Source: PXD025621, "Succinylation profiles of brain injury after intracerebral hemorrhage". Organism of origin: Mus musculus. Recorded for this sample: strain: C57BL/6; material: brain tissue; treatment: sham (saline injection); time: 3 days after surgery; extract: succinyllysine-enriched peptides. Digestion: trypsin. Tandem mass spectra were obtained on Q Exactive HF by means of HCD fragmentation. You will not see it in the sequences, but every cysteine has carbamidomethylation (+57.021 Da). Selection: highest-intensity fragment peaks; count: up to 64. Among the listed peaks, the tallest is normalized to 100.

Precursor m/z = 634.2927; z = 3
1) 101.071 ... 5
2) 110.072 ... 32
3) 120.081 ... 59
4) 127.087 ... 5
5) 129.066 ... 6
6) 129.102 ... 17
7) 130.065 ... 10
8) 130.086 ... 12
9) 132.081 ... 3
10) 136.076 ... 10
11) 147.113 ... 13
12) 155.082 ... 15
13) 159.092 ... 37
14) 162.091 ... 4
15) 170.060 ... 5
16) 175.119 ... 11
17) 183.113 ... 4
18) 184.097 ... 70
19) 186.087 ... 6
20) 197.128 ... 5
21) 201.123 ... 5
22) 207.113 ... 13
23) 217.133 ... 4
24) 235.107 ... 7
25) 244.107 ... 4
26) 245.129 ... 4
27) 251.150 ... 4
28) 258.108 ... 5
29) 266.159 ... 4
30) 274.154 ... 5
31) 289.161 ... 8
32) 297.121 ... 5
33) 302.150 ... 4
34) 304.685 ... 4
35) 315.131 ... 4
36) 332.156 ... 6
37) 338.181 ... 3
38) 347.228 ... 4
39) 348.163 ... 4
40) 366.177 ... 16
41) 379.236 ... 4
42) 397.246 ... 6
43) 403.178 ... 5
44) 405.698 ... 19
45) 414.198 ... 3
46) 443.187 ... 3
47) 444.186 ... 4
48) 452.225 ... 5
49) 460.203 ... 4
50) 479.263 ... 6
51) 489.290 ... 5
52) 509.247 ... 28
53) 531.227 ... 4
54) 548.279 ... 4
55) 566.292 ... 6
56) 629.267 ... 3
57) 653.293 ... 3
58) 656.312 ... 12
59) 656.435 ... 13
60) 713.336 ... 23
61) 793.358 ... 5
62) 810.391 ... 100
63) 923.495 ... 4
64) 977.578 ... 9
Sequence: FSWGAEGQK[Succinyl]PGFGYGGR
ID confidence: very high
Modified residues: succinylation on K9
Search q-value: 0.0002
Measured neutral mass: 1899.856 Da
Order not fixed by the main ion series: F1-S2, W3-K9
Explained peaks: y1 = 175.119 | y3 = 289.161 | y4 = 452.225 | y5 = 509.247 | y6 = 656.312 | y7 = 713.336 | y8 = 810.391 | y8 2+ = 405.698 | b2 = 235.107 | y8-NH3 = 793.358 | b3-H2O = 403.178 | b4-H2O = 460.203 | a2 = 207.113 | internal-PG-CO = 127.087 | internal-GA = 129.066 | internal-PG = 155.082 | internal-GQ = 186.087 | internal-WG = 244.107 | internal-GAE = 258.108 | internal-EGQ-H2O = 297.121 | internal-PGF = 302.150 | internal-EGQ = 315.131 | internal-GQK[Succinyl] = 414.198 | internal-WGAE = 444.186 | imm Q = 101.071 | imm F = 120.081 | imm Y = 136.076 | imm W = 159.092